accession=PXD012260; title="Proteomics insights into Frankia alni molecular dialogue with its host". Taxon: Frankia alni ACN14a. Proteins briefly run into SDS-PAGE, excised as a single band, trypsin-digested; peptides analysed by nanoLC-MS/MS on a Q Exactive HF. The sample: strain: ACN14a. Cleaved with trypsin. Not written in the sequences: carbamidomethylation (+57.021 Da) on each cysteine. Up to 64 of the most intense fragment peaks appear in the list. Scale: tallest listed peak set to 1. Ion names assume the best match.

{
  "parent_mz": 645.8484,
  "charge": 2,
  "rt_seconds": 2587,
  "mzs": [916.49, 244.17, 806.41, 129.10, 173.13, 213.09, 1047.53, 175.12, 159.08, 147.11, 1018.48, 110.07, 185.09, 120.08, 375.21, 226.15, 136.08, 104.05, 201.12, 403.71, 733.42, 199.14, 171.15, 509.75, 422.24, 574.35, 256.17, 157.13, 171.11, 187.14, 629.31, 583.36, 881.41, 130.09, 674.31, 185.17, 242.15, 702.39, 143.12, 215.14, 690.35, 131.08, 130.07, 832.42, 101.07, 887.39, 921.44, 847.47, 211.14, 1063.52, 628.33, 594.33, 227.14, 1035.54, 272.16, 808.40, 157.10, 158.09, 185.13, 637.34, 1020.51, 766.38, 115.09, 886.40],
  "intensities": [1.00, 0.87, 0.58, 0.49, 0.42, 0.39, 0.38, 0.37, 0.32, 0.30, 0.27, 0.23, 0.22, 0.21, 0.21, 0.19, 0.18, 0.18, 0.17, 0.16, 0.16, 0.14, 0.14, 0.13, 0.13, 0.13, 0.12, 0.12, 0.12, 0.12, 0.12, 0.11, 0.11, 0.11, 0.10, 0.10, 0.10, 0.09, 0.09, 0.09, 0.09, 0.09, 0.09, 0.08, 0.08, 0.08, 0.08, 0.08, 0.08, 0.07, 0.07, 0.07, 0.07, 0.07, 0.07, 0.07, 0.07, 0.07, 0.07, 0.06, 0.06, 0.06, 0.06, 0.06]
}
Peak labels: 147.11 [y1 +K]; 244.17 [y2 +P]; 375.21 [y3 +M]; 185.13 [b2 +AI]; 916.49 [b8]; 1047.53 [b9 +M]; 129.10 [y1-H2O]; 130.09 [y1-NH3]; 226.15 [y2-H2O]; 227.14 [y2-NH3]; 157.13 [a2]; 637.34 [p-NH3++]; 104.05 [immonium M]; 120.08 [immonium F]
Best hit: AIREFLADMPK
Estimated confidence: strong
Modified residues: none; Elemental formula: C58H95N15O16S; Calculated mass: 1289.6802 Da; Precursor mass error: +1.6 ppm; Backbone bonds with an ion: 4 of 10; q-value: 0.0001; From protein: NADH-quinone oxidoreductase subunit D (nuoD, Q0RRW5); Observed mass: 1289.682 Da
Likely also present: SALPDPDTAFGAK (2+, m/z 645.32): 159.08 [b2]; 272.16 [b3]; 422.24 [y4]; 594.33 [y6]; 806.41 [y8]; 921.44 [y9]; 1018.48 [y10]